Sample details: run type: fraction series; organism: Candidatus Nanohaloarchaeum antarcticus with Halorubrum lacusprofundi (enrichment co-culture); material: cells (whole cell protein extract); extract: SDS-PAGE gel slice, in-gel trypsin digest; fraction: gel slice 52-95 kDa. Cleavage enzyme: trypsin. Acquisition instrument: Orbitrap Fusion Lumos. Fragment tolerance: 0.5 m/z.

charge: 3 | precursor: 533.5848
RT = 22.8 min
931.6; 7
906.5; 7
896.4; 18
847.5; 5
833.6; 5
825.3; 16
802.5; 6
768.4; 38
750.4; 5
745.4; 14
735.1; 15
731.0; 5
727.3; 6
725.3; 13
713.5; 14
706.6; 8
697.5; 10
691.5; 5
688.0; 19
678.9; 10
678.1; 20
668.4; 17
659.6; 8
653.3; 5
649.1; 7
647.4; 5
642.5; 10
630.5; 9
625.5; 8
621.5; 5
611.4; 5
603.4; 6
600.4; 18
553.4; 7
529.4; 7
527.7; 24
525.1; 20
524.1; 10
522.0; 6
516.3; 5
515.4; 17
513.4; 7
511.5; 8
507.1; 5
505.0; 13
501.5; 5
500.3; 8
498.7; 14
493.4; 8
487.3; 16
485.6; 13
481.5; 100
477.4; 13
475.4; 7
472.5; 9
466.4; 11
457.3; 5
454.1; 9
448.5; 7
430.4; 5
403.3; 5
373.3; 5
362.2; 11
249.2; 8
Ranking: {"SHGD(+57.02)VDGEDDLRVK": "40%", "(+57.02)-SHGDVDGEDDLRVK": "30%", "SH(+57.02)GDVDGEDDLRVK": "20%"}
Localization is not certain.
Ions assigned for the leading candidate: 454.1 b4, 466.4 y8++, 485.6 b9++, 515.4 y4, 516.3 y4 M+1, 524.1 y9++, 527.7 prec-H2O+++, 553.4 b5, 630.5 y5, 659.6 y11++, 668.4 b6, 688.0 y12++, 725.3 b7, 745.4 y6, 931.6 y8